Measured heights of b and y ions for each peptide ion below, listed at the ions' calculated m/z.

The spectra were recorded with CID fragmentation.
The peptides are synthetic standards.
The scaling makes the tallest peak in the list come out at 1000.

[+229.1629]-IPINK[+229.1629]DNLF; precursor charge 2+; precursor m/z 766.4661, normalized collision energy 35
343.254: 370 b1,
512.850: 30 b5^2,
553.391: 30 b3,
570.363: 450 b6^2,
595.343: 90 y8^2,
627.385: 190 b7^2,
667.434: 20 b4,
683.927: 200 b8^2,
865.498: 50 y5,
979.541: 60 y6,
1024.692: 50 b5,
1092.625: 10 y7,
1189.678: 1000 y8

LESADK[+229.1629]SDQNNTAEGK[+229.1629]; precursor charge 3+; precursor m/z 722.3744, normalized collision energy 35
243.134: 40 b2,
330.166: 20 b3,
376.276: 170 y1,
401.203: 20 b4,
424.737: 20 y6^2,
433.297: 960 y2,
437.248: 10 b6^2,
481.759: 20 y7^2,
516.230: 120 b5,
538.277: 110 b8^2,
545.788: 110 y8^2,
562.340: 960 y3,
602.306: 80 b9^2,
603.302: 60 y9^2,
633.377: 1000 y4,
646.818: 130 y10^2,
659.328: 230 b10^2,
716.349: 220 b11^2,
734.425: 340 y5,
766.873: 350 b12^2,
802.392: 230 b13^2,
825.447: 120 y11^2,
848.468: 170 y6,
866.913: 240 b14^2,
873.488: 160 b6,
882.960: 260 y12^2,
895.424: 100 b15^2,
918.479: 40 y13^2,
960.520: 30 b7,
962.510: 280 y7,
1026.516: 30 y15^2,
1075.547: 180 b8,
1090.569: 60 y8,
1203.605: 80 b9,
1205.596: 30 y9,
1292.628: 10 y10,
1317.648: 30 b10

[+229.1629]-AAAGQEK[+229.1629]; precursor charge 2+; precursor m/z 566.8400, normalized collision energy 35
301.207: 660 b1,
345.703: 70 y4^2,
372.244: 730 b2,
376.276: 830 y1,
381.221: 30 y5^2,
443.282: 650 b3,
500.303: 280 b4,
505.318: 390 y2,
628.362: 340 b5,
633.377: 140 y3,
690.398: 950 y4,
757.404: 610 b6,
761.435: 830 y5,
832.473: 1000 y6

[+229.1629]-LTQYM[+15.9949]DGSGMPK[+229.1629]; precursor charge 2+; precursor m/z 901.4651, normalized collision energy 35
343.254: 88 b1,
376.276: 118 y1,
444.302: 59 b2,
473.328: 588 y2,
572.361: 88 b3,
604.369: 59 y3,
661.390: 147 y4,
735.424: 118 b4,
748.422: 59 y5,
805.444: 1000 y6,
882.459: 88 b5,
920.471: 59 y7,
997.486: 529 b6,
1067.506: 29 y8,
1141.540: 59 b8,
1198.561: 59 b9,
1230.570: 59 y9,
1329.602: 353 b10,
1426.654: 29 b11,
1459.676: 88 y11